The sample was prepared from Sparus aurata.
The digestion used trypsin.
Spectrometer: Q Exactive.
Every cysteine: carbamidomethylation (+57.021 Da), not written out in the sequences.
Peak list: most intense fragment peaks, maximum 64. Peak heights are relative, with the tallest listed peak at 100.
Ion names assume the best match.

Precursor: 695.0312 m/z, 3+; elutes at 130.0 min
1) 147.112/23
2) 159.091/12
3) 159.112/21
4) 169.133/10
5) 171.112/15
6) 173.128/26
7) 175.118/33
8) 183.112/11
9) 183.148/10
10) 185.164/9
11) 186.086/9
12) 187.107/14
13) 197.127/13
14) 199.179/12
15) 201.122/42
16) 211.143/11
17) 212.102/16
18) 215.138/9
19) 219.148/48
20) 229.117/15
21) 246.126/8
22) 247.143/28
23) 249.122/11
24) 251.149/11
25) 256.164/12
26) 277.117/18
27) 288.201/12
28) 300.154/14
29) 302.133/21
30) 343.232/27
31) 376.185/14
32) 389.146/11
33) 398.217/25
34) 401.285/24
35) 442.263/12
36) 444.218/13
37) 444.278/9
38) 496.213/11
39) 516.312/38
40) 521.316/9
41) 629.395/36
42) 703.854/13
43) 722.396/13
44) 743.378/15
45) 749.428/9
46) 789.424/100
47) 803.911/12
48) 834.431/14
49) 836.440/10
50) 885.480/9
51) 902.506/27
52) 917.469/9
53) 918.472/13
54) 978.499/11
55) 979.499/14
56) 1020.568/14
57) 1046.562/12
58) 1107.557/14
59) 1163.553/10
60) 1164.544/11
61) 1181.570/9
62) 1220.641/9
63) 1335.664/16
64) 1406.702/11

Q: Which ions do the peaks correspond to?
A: {"y1 +R": 175.12, "y2 +L": 288.20, "y3 +I": 401.29, "y4 +D": 516.31, "y5 +L": 629.40, "y6 +C": 789.42, "y7 +I": 902.51, "y9 +GS": 1046.56, "b3 +IFH": 398.22, "b6 +PNI": 722.40, "b7 +N": 836.44, "b11": 1181.57, "y7-NH3": 885.48, "y15-H2O^2+": 834.43, "b11-H2O": 1163.55, "b11-NH3": 1164.54, "int. CLD": 389.15}

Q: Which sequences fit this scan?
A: IFHPNINSNGSICLDILR 99%

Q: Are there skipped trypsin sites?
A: None were missed.

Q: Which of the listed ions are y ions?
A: y1, y2, y3, y4, y5, y6, y7 and y9.

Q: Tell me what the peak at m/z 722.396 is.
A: The peak at m/z 722.396 is b6: the first 6 residues (IFHPNI), charge 1+.

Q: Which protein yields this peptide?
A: E2 ubiquitin-conjugating enzyme (UBE2D1, A0A671YZP1), residues 73 to 90.